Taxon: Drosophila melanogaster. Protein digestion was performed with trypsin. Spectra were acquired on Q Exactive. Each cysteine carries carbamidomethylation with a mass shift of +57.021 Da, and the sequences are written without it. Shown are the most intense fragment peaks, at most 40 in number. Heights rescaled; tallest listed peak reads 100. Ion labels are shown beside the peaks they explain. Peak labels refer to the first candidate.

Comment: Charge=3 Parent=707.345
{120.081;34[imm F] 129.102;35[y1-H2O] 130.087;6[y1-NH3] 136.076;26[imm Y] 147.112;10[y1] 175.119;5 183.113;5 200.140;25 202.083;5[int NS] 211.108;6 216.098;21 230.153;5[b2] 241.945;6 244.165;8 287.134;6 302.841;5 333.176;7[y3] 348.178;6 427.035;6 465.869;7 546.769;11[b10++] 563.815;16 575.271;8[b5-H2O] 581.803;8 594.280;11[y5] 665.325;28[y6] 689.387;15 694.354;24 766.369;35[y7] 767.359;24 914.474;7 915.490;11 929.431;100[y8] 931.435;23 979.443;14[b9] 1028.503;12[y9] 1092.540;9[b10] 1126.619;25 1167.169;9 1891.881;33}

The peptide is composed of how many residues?
Length: 19 residues.

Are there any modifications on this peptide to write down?
No.

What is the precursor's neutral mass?
With 1.00728 as the proton mass, (m/z − 1.00728) × 3 = 2119.013 Da.

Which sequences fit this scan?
{"TKEFSANSNLVYTAFNGEK": "99%"}